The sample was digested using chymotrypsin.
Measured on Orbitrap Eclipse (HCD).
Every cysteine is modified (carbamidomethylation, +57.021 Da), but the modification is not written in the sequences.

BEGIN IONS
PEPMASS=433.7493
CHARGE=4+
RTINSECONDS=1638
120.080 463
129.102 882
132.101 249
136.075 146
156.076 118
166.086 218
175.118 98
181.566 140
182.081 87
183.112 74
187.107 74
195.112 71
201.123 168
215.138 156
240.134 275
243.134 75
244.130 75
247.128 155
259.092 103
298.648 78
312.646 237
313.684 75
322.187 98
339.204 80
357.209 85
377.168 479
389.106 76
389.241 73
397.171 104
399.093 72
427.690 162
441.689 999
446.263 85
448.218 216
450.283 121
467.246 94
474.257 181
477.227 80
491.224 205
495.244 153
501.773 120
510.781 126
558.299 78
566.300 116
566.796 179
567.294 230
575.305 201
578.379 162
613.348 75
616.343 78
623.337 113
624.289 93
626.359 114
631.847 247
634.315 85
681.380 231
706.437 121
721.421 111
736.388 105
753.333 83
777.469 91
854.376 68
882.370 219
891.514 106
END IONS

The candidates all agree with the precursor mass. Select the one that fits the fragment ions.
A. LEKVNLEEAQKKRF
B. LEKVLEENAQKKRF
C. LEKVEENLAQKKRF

B
Matching the b and y ions to the spectrum gives 10 for A, 14 for B and 10 for C.

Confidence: 0.99
Annotation:
166.086 y1
322.187 y2
450.283 y3
578.379 y4
706.437 y5
777.469 y6
389.241 y6^2+
891.514 y7
446.263 y7^2+
510.781 y8^2+
575.305 y9^2+
631.847 y10^2+
681.380 y11^2+
243.134 b2
501.773 y8-18^2+
566.300 y9-18^2+
566.796 y9-17^2+
623.337 y10-17^2+
215.138 a2
120.080 F immonium
567.294 y9-17^2+ 13C